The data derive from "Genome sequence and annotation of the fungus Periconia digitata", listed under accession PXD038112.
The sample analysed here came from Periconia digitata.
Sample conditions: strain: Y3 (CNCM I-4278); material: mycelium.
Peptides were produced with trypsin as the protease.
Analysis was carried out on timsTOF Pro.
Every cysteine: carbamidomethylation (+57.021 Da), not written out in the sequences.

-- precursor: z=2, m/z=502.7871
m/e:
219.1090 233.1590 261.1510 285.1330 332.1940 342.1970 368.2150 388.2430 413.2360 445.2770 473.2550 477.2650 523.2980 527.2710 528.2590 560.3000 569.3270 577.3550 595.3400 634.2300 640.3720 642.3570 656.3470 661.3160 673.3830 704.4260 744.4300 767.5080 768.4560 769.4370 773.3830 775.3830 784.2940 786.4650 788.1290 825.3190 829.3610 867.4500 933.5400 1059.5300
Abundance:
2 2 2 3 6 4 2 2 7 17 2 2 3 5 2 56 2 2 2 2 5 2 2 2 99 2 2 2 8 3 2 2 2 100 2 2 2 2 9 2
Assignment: AFLLDALNK
Reliability: secure
Modifications: none; Elemental formula: C47H77N11O13; Error: -10.5 ppm; Intensity explained: 84%; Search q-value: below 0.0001; Organism: Periconia digitata; Measured neutral mass: 1003.560 Da; Order not shown by the fragments: A6-L7, N8-K9
Fragment ions: 219.1090 b2, 261.1510 y2, 332.1940 b3, 342.1970 internal LLD, 413.2360 internal LLDA, 445.2770 b4, 560.3000 b5, 656.3470 y6-NH3, 673.3830 y6, 744.4300 b7, 768.4560 y7-H2O, 769.4370 y7-NH3, 786.4650 y7, 933.5400 y8